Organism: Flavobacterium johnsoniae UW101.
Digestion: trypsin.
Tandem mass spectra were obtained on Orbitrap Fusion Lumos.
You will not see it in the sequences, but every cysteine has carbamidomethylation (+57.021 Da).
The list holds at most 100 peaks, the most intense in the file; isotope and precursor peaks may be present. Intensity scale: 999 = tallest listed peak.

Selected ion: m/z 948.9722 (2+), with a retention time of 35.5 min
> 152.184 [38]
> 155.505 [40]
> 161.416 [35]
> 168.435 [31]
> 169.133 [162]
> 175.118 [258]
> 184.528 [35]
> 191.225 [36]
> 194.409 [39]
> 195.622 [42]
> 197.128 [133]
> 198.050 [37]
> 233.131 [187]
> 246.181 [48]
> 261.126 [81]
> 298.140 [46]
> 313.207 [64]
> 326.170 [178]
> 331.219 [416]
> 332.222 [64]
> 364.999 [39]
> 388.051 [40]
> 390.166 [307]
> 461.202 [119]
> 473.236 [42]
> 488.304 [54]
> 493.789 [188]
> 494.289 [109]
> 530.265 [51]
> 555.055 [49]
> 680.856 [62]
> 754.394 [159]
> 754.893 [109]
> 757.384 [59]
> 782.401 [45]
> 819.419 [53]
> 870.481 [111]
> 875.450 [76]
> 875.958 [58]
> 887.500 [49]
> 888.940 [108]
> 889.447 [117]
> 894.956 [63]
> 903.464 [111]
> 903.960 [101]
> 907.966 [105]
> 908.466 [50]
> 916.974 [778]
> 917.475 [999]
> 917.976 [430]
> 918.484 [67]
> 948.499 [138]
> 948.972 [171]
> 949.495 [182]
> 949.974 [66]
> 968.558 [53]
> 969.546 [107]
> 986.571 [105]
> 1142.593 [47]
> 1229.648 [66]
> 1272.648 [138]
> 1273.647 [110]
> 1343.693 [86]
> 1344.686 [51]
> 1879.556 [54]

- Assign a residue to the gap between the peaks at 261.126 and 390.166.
  The gap equals 129.040 and corresponds to glutamate (E), which has a residue mass of 129.043.

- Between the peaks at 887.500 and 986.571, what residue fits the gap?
  Difference 99.071, in line with valine (V) (residue mass 99.068).

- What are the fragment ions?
  y1 +R at 175.118, y2 +R at 331.219, y7 at 887.500, y8 +V at 986.571, y8^2+ at 493.789, y12^2+ at 680.856, y13^2+ +F at 754.394, y15^2+ +IE at 875.450, b2 +M[+15.9949]I at 261.126, b3 +E at 390.166, y2-H2O at 313.207, y4-NH3 at 530.265, y6-NH3 at 757.384, y7-NH3 at 870.481, y8-H2O at 968.558, y8-NH3 at 969.546, y11-NH3 at 1272.648, y12-NH3 at 1343.693, b2-CH4SO at 197.128, b3-CH4SO at 326.170, b4-CH4SO at 473.236, a2 at 233.131, parent-CH4SO^2+ at 916.974, parent^2+ at 948.972, y2 isotope at 332.222, y8^2+ isotope at 494.289, y13^2+ isotope at 754.893, y15^2+ isotope at 875.958, parent-CH4SO^2+ isotope at 917.475, parent-CH4SO^2+ 2nd isotope at 917.976, parent-CH4SO^2+ 3rd isotope at 918.484, y11-NH3 isotope at 1273.647, y12-NH3 isotope at 1344.686

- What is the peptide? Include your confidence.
  M[+15.9949]IEFASTDVINLTDRR
Match confidence: 0.99

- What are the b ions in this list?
  b2 and b3.

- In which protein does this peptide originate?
  Tryptophan 2 3-dioxygenase (Vermilion)-like protein (Fjoh_0731, A5FM08), residues 147 to 162.

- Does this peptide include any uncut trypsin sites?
  Total missed: 1 (after R15).